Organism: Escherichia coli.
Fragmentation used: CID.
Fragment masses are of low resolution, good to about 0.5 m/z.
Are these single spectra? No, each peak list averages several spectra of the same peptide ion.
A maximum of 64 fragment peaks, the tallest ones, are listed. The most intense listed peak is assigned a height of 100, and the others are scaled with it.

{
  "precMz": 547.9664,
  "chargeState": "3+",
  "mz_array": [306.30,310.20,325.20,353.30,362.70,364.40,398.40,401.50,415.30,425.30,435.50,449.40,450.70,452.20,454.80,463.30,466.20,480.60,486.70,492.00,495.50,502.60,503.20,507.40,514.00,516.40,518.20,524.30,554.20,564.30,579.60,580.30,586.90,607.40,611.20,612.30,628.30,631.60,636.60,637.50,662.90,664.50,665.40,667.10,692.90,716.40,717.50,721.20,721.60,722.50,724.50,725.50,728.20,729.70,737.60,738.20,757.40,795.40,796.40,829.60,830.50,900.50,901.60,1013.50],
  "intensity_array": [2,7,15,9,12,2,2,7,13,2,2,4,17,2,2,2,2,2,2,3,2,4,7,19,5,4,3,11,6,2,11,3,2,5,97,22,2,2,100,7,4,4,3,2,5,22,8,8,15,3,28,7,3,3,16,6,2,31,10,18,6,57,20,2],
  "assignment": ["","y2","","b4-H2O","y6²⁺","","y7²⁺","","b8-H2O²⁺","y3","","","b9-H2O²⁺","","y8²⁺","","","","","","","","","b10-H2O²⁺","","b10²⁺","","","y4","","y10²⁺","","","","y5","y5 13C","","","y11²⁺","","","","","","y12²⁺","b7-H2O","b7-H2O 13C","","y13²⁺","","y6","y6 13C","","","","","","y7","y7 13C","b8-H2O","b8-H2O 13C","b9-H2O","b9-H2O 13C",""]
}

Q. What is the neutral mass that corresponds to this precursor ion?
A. M = (m/z − 1.00728) × 3 = 1640.877 Da.

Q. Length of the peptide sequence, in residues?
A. A total of 15 residues.

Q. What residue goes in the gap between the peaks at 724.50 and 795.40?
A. gap=70.90; residue=alanine (A); residue mass=71.04

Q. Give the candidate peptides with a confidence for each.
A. EAGIIHILALGEDYK (very high)